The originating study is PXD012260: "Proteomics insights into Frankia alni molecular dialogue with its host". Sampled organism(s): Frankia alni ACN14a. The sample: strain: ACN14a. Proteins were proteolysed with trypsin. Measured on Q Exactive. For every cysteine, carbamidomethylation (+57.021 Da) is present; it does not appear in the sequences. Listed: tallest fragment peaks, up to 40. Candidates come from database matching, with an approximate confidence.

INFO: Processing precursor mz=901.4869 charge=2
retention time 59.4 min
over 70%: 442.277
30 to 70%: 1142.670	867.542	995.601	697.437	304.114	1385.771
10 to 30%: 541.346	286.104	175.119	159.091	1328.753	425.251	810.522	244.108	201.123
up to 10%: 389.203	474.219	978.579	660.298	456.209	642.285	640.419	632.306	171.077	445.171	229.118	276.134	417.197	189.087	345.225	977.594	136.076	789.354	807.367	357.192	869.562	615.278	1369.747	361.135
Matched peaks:
175.119: y1
345.225: y3
442.277: y4
541.346: y5
640.419: y6
697.437: y7
810.522: y8
867.542: y9
995.601: y10
1142.670: y11
1328.753: y12
1385.771: y13
189.087: b2
304.114: b3
417.197: b4
474.219: b5
660.298: b6
807.367: b7
425.251: y4-NH3
978.579: y10-NH3
171.077: b2-H2O
286.104: b3-H2O
456.209: b5-H2O
642.285: b6-H2O
789.354: b7-H2O
389.203: a4
632.306: a6
201.123: internal DI-CO
229.118: internal DI
244.108: internal GW
276.134: internal FQ
357.192: internal IGW
159.091: imm(W)
Plausible peptides: {"TSDIGWFQGLGVVPGLR": "very high"}
Chemical formula: C83H128N22O23; Precursor mass error: +3.9 ppm; Matched intensity: 96%; Bonds covered: 14 of 16; From protein: Acetyltransferase (Partial match) (FRAAL0373, Q0RTP9); Protein positions: 92-108; Organism: Frankia alni; Order not shown by the fragments: T1-S2, G15-L16